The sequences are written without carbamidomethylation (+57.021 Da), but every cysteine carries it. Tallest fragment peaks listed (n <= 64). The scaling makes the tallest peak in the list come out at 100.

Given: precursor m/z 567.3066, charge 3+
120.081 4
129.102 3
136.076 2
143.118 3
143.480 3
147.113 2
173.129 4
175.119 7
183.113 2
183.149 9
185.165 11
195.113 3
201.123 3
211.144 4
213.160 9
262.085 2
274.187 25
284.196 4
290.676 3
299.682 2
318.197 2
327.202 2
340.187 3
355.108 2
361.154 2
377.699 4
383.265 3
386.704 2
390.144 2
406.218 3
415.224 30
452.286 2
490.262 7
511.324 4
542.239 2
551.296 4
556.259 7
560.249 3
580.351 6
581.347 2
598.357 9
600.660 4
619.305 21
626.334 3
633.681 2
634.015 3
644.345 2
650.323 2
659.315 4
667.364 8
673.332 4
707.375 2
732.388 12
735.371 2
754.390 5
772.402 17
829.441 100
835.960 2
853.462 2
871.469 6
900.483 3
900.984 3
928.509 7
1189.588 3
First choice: unknown
Measured neutral mass: 1698.898 Da

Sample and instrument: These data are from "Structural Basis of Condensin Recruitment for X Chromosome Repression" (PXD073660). The biological material was derived from Caenorhabditis elegans. Conditions of this sample: treatment: BS3 cross-linking; dose: 0.5 mM BS3; extract: in-gel trypsin digest of cross-linked bands. Proteins were digested with trypsin. The instrument in this experiment was Orbitrap Ascend.